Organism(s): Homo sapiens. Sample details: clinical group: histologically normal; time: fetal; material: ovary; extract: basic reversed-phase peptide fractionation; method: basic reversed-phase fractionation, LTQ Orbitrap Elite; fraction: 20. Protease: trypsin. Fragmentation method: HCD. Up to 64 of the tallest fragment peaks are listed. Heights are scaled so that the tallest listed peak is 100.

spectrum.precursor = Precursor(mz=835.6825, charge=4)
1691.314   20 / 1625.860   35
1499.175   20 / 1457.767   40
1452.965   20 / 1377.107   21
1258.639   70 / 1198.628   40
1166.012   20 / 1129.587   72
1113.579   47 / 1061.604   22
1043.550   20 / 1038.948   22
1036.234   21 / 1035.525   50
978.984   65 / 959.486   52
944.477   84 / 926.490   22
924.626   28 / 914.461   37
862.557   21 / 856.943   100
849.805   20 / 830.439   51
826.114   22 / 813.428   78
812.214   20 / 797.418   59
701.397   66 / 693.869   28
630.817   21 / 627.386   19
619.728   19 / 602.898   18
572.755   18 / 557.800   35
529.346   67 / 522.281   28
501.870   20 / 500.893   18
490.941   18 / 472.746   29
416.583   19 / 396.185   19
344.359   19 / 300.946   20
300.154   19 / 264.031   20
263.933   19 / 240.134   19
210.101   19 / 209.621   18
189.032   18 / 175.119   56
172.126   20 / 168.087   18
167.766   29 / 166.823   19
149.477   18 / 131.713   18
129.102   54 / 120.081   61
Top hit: LAGGNDVGIFVAGVLEDSPAAKEGLEEGDQILR
Match confidence: 99%
Lower-ranked matches: none
Modified residues: none | Formula: C145H235N39O51 | Calculated mass: 3338.6994 Da | Precursor mass error: +0.4 ppm | Protein: Tight junction protein 1 (TJP1, Q07157) | Protein's organism: Homo sapiens | Observed mass: 3338.701 Da | Order not fixed by the main ion series: L1-I9, G13-V14, P19-A20, G24-L25, G28-D29, Q30-L32
Fragment annotation:
1691.314   20 ? / 1625.860   35 y15
1499.175   20 ? / 1457.767   40 y13
1452.965   20 ? / 1377.107   21 ?
1258.639   70 y11 / 1198.628   40 y23^2
1166.012   20 ? / 1129.587   72 y10
1113.579   47 y21^2 / 1061.604   22 ?
1043.550   20 b11 / 1038.948   22 ?
1036.234   21 ? / 1035.525   50 y19^2
978.984   65 y18^2 / 959.486   52 y8
944.477   84 b10 / 926.490   22 b10-18
924.626   28 ? / 914.461   37 y17^2
862.557   21 ? / 856.943   100 y16^2
849.805   20 ? / 830.439   51 y7
826.114   22 ? / 813.428   78 y15^2
812.214   20 ? / 797.418   59 b9
701.397   66 y6 / 693.869   28 y12^2
630.817   21 ? / 627.386   19 ?
619.728   19 ? / 602.898   18 ?
572.755   18 ? / 557.800   35 ?
529.346   67 y4 / 522.281   28 ?
501.870   20 ? / 500.893   18 ?
490.941   18 ? / 472.746   29 ?
416.583   19 ? / 396.185   19 b5-17
344.359   19 ? / 300.946   20 ?
300.154   19 internal-EGL / 264.031   20 ?
263.933   19 ? / 240.134   19 internal-PAA
210.101   19 ? / 209.621   18 ?
189.032   18 ? / 175.119   56 y1
172.126   20 ? / 168.087   18 ?
167.766   29 ? / 166.823   19 ?
149.477   18 ? / 131.713   18 ?
129.102   54 ? / 120.081   61 F immonium